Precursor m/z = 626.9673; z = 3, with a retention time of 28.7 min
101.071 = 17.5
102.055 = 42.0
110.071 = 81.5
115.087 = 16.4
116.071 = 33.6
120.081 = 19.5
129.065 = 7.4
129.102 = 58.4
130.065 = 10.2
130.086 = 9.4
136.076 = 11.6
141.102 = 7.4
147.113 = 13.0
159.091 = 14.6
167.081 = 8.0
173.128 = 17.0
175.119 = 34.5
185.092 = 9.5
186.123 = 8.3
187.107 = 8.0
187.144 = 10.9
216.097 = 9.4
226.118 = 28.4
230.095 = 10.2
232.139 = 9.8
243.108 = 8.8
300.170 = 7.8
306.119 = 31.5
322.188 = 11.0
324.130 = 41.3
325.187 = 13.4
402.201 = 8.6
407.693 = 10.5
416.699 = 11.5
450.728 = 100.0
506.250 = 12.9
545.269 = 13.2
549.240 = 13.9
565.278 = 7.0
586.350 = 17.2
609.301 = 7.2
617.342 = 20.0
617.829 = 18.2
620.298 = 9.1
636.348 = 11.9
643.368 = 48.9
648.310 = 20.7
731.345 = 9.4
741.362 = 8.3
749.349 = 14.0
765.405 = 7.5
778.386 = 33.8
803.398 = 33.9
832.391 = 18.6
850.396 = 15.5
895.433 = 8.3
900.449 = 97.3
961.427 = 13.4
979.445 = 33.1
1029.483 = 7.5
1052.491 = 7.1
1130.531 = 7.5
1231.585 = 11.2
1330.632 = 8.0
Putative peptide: GEHPQVTTEPC[+57.0215]GPWKR
Estimated confidence: 0.99
Not ruled out: none close
Calculated mass: 1877.8843 Da
Intensity explained: 66%
Cleavages seen: 10 of 15
Protein: Transmembrane protein 89 (TMEM89, A2RUT3)
Fragment assignments:
450.728	y7^2+
900.449	y7
110.071	H immonium
643.368	y5
102.055	E immonium
324.130	b3
175.119	y1
803.398	y6
778.386	y13^2+
979.445	b9
306.119	b3-18
226.118	PQ internal
648.310	b6
832.391	b8-18
101.071	Q immonium
586.350	y4
850.396	b8
159.091	W immonium
749.349	b7
549.240	b5
325.187	PQV internal
961.427	b9-18
506.250	y8-18^2+
416.699	b8-18^2+
1231.585	y10
322.188	y5^2+
731.345	b7-18
402.201	y6^2+
1029.483	y8
1130.531	y9

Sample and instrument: Derived from Homo sapiens. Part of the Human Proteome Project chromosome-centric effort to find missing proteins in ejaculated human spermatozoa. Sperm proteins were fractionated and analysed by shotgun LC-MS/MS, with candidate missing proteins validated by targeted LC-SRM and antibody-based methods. Recorded for this sample: material: ejaculated spermatozoa. The proteins had been digested by trypsin. Fragmentation: HCD.